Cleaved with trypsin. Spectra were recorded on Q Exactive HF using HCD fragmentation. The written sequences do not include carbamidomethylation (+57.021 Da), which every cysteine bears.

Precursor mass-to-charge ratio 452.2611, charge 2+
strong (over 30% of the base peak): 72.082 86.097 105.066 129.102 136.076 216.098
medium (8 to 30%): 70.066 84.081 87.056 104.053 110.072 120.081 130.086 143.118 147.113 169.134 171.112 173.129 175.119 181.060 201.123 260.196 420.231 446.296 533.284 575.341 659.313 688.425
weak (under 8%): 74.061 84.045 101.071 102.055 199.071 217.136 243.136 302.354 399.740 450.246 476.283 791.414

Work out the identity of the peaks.
147.113: y_1 +K | 260.196: y_2 +L | 446.296: y_4 +SV | 575.341: y_5 +E | 688.425: y_6 +I | 216.098: b_2 +SQ | 129.102: y_1-H2O | 130.086: y_1-NH3 | 399.740: y_7-H2O²⁺ | 199.071: b_2-NH3 | 243.136: internal IE | 72.082: imm. V | 84.045: imm. E-H2O | 84.081: imm. K-NH3 | 86.097: imm. L/I | 101.071: imm. Q | 102.055: imm. E

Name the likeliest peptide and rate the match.
SQIESVLK
Assignment confidence: secure

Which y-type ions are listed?
y1, y2, y4, y5 and y6.

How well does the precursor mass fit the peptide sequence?
With a calculated m/z of 452.2609, the error comes to +0.4 ppm.

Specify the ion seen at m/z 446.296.
At m/z 446.296: y_4, corresponding to the last 4 residues (SVLK), charge 1+.